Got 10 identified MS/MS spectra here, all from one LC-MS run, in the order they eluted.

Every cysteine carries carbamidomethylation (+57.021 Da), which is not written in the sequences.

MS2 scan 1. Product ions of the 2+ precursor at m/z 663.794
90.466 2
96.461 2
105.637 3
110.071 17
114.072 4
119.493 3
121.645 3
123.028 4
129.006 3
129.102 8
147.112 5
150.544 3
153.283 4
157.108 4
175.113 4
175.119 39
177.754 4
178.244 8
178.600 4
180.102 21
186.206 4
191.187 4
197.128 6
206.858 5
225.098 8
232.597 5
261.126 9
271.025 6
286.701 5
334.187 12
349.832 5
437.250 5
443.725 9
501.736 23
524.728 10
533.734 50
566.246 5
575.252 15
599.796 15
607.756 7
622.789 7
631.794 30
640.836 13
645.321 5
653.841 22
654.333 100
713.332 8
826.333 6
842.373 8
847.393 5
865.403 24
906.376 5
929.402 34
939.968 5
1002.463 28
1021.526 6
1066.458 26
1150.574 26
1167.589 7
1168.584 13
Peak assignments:
mz,ion
175.12,y1 +R
437.25,y3 +YV
713.33,y5 +M[Oxidation]E
842.37,y6 +E
929.40,y7 +S
1066.46,y8 +H
533.73,y8²⁺
261.13,b2 +IM[Oxidation]
157.11,y1-H2O
865.40,y7-CH4SO
1002.46,y8-CH4SO
501.74,y8-CH4SO²⁺
524.73,y8-H2O²⁺
197.13,b2-CH4SO
334.19,b3-CH4SO
826.33,b7-CH4SO
631.79,p-CH4SO²⁺
110.07,immonium H
Hits: {"IM[Oxidation]HSEM[Oxidation]EYVR": "99%"}
PTMs: oxidation on M2 and oxidation on M6 | Elemental formula: C55H87N15O19S2 | Calculated mass: 1325.5744 Da | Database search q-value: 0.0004

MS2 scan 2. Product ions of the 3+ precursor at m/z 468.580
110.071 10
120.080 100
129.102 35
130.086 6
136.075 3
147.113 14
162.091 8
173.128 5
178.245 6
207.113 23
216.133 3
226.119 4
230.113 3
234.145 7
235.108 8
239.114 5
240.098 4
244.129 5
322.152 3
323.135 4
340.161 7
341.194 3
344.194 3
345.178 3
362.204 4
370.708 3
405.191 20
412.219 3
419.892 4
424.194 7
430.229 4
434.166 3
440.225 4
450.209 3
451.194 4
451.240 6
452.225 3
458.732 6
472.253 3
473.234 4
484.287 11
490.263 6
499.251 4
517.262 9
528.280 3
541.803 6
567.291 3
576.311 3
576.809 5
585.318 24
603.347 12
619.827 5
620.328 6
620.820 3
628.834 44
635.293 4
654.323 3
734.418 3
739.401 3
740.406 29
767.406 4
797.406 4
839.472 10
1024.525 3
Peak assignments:
mz,ion
147.11,y1 +K
234.15,y2 +S
362.20,y3 +Q
490.26,y4 +Q
603.35,y5 +L
740.41,y6 +H
370.71,y6²⁺
839.47,y7 +V
484.29,y8²⁺ +K
541.80,y9²⁺ +D
585.32,y10²⁺ +S
628.83,y11²⁺ +S
235.11,b2 +FS
129.10,y1-H2O
130.09,y1-NH3
216.13,y2-H2O
344.19,y3-H2O
345.18,y3-NH3
472.25,y4-H2O
473.23,y4-NH3
576.31,y10-H2O²⁺
576.81,y10-NH3²⁺
619.83,y11-H2O²⁺
1024.53,b9-H2O
207.11,a2
244.13,int. DK
430.23,int. SDKV
110.07,immonium H
120.08,immonium F
620.33,y11-H2O²⁺ iso1
Hits: {"FSSDKVHLQQSK": "99%"}
PTMs: none | Elemental formula: C61H98N18O20 | Calculated mass: 1402.7205 Da | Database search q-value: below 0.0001

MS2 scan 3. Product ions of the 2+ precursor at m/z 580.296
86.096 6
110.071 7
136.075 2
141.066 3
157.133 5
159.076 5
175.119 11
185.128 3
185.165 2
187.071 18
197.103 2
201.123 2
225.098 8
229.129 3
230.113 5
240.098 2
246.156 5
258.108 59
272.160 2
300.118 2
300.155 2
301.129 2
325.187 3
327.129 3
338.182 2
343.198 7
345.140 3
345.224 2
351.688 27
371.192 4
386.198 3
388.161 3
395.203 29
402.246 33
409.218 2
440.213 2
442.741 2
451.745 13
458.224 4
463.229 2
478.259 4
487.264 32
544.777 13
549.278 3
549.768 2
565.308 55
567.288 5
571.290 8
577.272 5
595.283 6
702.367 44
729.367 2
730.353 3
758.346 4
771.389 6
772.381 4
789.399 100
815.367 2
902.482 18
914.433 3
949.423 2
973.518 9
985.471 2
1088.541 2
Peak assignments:
mz,ion
175.12,y1 +R
246.16,y2 +A
345.22,y3 +V
402.25,y4 +G
565.31,y5 +Y
702.37,y6 +H
351.69,y6²⁺
789.40,y7 +S
395.20,y7²⁺
902.48,y8 +L
451.75,y8²⁺
973.52,y9 +A
487.26,y9²⁺
1088.54,y10 +D
544.78,y10²⁺
187.07,b2 +AD
258.11,b3 +A
371.19,b4 +L
458.22,b5 +S
595.28,b6 +H
758.35,b7 +Y
815.37,b8 +G
914.43,b9 +V
985.47,b10 +A
229.13,y2-NH3
771.39,y7-H2O
386.20,y7-H2O²⁺
442.74,y8-H2O²⁺
478.26,y9-H2O²⁺
240.10,b3-H2O
440.21,b5-H2O
577.27,b6-H2O
159.08,a2
230.11,a3
343.20,a4
567.29,a6
730.35,a7
571.29,p-H2O²⁺
157.13,int. AL-CO
185.13,int. AL
197.10,int. SH-CO
201.12,int. LS
225.10,int. SH
272.16,int. ALS
300.16,int. DAL
301.13,int. HY
338.18,int. LSH
388.16,int. SHY
409.22,int. ALSH
86.10,immonium L/I
110.07,immonium H
136.08,immonium Y
Hits: {"ADALSHYGVAR": "99%"}
PTMs: none | Elemental formula: C50H78N16O16 | Calculated mass: 1158.5782 Da | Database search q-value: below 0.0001 | Protein: Phenylalanine--tRNA ligase beta subunit (pheT, A0A2A6EHW7)

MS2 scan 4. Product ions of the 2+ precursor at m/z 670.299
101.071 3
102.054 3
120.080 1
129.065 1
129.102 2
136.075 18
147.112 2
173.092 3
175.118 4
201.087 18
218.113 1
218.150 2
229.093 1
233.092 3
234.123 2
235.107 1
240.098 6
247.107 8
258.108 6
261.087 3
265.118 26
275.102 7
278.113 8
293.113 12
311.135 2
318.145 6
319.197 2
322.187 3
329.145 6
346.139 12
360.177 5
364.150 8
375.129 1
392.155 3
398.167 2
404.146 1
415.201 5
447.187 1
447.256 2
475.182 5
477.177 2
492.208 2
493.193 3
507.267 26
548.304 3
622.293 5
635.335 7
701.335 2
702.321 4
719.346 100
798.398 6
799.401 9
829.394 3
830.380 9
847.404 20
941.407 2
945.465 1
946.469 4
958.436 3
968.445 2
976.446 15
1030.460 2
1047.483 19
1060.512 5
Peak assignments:
mz,ion
175.12,y1 +R
322.19,y2 +F
507.27,y4 +GQ
622.29,y5 +D
719.35,y6 +P
360.18,y6²⁺
847.40,y7 +Q
976.45,y8 +E
1047.48,y9 +A
293.11,b2 +EY
364.15,b3 +A
493.19,b4 +E
701.34,y6-H2O
702.32,y6-NH3
829.39,y7-H2O
830.38,y7-NH3
415.20,y7-H2O²⁺
958.44,y8-H2O
1030.46,y9-NH3
275.10,b2-H2O
346.14,b3-H2O
475.18,b4-H2O
102.05,a1
265.12,a2
173.09,int. AE-CO
201.09,int. AE
235.11,int. YA
240.10,int. EQ-H2O
258.11,int. EQ
311.14,int. AEQ-H2O
329.15,int. AEQ
398.17,int. QPDG
492.21,int. YAEQ
101.07,immonium Q
120.08,immonium F
136.08,immonium Y
Hits: {"EYAEQPDGQFR": "99%"}
PTMs: none | Elemental formula: C58H82N16O21 | Calculated mass: 1338.5840 Da | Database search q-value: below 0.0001
Looks chimeric with: YNNFYSTGATAK (2+, m/z 668.81): y1 147.11, y2 218.15, b2 278.11, y3 319.20, b3 392.16, y5 447.26, y6 548.30, y7 635.34, y8 798.40, y9 945.47

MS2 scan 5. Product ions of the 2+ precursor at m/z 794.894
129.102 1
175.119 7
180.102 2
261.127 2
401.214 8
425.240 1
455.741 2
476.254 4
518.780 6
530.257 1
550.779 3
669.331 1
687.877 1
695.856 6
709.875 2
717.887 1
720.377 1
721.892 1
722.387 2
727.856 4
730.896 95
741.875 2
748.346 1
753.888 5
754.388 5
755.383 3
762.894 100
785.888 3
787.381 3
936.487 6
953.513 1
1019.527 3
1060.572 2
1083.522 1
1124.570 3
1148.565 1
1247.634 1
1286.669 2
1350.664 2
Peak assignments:
mz,ion
175.12,y1 +R
401.21,y3 +PE
530.26,y4 +E
953.51,y8
550.78,y9²⁺ +M[Oxidation]
261.13,b2 +LM[Oxidation]
669.33,y5-NH3
936.49,y8-NH3
1083.52,y9-NH3
518.78,y9-CH4SO²⁺
425.24,b4-CH4SO
1124.57,b10-CH4SO
1350.66,b12-CH4SO
762.89,p-CH4SO²⁺
785.89,p-H2O²⁺
Hits: {"LM[Oxidation]VEM[Oxidation]PGIREPER": "90%"}
PTMs: oxidation on M2 and oxidation on M5 | Elemental formula: C66H113N19O22S2 | Calculated mass: 1587.7749 Da | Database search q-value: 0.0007

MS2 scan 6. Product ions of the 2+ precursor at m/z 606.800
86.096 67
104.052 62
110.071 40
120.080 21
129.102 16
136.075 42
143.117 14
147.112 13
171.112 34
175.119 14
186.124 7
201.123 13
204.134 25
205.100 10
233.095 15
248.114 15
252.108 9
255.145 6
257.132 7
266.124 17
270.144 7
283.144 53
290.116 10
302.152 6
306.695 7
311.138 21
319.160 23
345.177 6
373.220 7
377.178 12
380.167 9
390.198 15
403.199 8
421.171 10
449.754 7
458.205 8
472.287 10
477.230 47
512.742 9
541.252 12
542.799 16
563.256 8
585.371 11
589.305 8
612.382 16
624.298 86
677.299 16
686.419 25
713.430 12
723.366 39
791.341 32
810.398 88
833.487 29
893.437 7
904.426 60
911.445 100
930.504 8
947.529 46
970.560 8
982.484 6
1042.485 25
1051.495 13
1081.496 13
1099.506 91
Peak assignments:
mz,ion
147.11,y1 +K
204.13,y2 +G
319.16,y3 +D
390.20,y4 +A
477.23,y5 +S
624.30,y6 +F
723.37,y7 +V
810.40,y8 +S
911.45,y9 +T
1042.49,y10 +M
1099.51,y11 +G
171.11,b2 +IG
302.15,b3 +M
403.20,b4 +T
589.31,b6 +SV
129.10,y1-H2O
186.12,y2-H2O
893.44,y9-H2O
512.74,y10-H2O²⁺
1081.50,y11-H2O
541.25,y11-H2O²⁺
143.12,a2
205.10,int. MT-CO
233.10,int. MT
290.12,int. GMT
421.17,int. FSAD
86.10,immonium L/I
104.05,immonium M
120.08,immonium F
Hits: {"IGMTSVFSADGK": "99%"}
PTMs: none | Elemental formula: C52H85N13O18S | Calculated mass: 1211.5856 Da | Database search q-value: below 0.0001 | Protein: Large ribosomal subunit protein uL3 (rplC, A0A0S3UJT6)
Looks chimeric with: YFLNNWSDR (2+, m/z 607.78): y1 175.12, b2 311.14, y3 377.18, y4 563.26, y5 677.30, y6 791.34, y7 904.43, y8 1051.50

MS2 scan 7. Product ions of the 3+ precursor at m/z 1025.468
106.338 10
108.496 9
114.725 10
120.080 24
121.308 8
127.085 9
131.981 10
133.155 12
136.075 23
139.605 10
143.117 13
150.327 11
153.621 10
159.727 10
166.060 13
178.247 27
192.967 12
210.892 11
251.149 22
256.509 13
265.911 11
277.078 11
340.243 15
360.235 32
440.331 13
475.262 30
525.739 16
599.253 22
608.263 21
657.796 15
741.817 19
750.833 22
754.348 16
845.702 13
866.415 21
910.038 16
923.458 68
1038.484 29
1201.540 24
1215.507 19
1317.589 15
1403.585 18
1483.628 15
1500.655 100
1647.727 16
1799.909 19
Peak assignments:
mz,ion
360.24,y3 +KGR
475.26,y4 +D
923.46,y8
1038.48,y9 +D
1201.54,y10 +Y
1403.59,y12 +SD
1500.66,y13 +P
750.83,y13²⁺
1647.73,y14 +F
251.15,b2 +LH
866.42,b8
1215.51,b11 +DSM[Oxidation]
608.26,b11²⁺
657.80,b12²⁺ +V
1483.63,y13-NH3
741.82,y13-H2O²⁺
525.74,b10-H2O²⁺
599.25,b11-H2O²⁺
120.08,immonium F
136.08,immonium Y
Hits: {"LHGCIDGIDSM[Oxidation]VLFPSDYDGLYDDKGR": "90%"}
PTMs: oxidation on M11 | Elemental formula: C133H200N34O46S2 | Calculated mass: 3073.3797 Da | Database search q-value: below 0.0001

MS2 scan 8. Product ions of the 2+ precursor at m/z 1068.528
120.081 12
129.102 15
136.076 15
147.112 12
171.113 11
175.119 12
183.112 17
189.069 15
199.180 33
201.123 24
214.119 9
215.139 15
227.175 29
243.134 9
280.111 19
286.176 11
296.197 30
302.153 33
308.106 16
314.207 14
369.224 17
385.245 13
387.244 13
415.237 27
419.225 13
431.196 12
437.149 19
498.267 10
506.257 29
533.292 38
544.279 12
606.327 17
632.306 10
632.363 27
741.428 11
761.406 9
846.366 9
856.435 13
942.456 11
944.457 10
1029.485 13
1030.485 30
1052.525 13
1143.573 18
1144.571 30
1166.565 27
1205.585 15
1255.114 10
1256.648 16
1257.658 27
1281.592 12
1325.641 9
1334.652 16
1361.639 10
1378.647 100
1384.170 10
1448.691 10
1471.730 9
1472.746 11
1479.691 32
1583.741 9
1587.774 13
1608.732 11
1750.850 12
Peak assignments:
mz,ion
147.11,y1 +K
533.29,y5
632.36,y6 +V
761.41,y7 +E
1052.53,y10 +GSF
1166.57,y11 +N
1281.59,y12 +D
1378.65,y13 +P
1479.69,y14 +T
1608.73,y15 +E
227.18,b2 +LI
415.24,b4 +MG
129.10,y1-H2O
199.18,a2
387.24,a4
302.15,int. IMG
431.20,int. MGLE
120.08,immonium F
Hits: {"LIMGLETPDNGSFEVGETVK": "99%"}
PTMs: none | Elemental formula: C93H150N22O33S | Calculated mass: 2135.0456 Da | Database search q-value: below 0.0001 | Protein: Energy-dependent translational throttle protein EttA (ettA, A0A246EX97)

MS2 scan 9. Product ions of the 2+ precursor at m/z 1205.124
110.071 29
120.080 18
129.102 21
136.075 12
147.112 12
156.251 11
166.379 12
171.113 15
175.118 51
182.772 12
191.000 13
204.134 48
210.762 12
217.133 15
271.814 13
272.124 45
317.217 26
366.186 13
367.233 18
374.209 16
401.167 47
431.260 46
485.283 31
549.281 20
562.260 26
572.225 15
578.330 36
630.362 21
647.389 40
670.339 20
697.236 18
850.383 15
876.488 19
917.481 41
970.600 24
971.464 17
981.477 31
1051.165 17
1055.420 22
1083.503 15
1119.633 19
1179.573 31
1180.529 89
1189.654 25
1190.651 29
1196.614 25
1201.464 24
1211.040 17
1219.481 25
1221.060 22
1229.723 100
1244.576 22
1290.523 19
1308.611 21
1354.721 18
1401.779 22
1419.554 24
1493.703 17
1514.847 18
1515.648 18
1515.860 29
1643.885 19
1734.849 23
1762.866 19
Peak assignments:
mz,ion
175.12,y1 +R
647.39,y5
970.60,y8 +PII
1229.72,y11 +TAS
1401.78,y13 +GD
1514.85,y14 +I
1643.89,y15 +E
562.26,b4
1180.53,b10
1762.87,b16
630.36,y5-NH3
1196.61,p-NH3²⁺
374.21,int. PLY
120.08,immonium F
136.08,immonium Y
1515.86,y14 iso1
Hits: {"FREEGFEIGDTASPIIPLYVR": "90%"}
PTMs: none | Elemental formula: C111H169N27O33 | Calculated mass: 2408.2376 Da | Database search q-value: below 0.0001

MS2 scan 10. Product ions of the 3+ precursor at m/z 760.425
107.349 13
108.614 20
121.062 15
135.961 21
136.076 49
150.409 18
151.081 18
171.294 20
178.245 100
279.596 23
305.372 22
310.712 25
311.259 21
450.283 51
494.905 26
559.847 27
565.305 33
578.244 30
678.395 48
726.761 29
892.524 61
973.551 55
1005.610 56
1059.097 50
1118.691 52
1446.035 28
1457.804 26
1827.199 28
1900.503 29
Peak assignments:
mz,ion
450.28,y3 +KFR
565.31,y4 +D
678.40,y5 +I
892.52,y7 +TI
1005.61,y8 +L
1118.69,y9 +L
559.85,y9²⁺
973.55,y16²⁺
578.24,b5
136.08,immonium Y
Hits: {"YGLDEIDNKILLTIIDKFR": "90%"}
PTMs: none | Elemental formula: C105H171N25O31 | Calculated mass: 2278.2573 Da | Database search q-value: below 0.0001 | Protein: Holliday junction branch migration complex subunit RuvB (ruvB, A0A1P8JID6)

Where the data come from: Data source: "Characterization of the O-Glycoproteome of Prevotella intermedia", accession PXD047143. Origin (species): Prevotella intermedia ATCC 25611 = DSM 20706. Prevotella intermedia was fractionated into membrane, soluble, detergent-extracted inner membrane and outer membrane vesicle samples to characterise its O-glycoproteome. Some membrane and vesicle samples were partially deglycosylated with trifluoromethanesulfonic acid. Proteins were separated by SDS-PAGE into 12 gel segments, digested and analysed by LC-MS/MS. The sample: strain: ATCC 25611. Protein digestion was performed with trypsin. The instrument in this experiment was Orbitrap Fusion Lumos.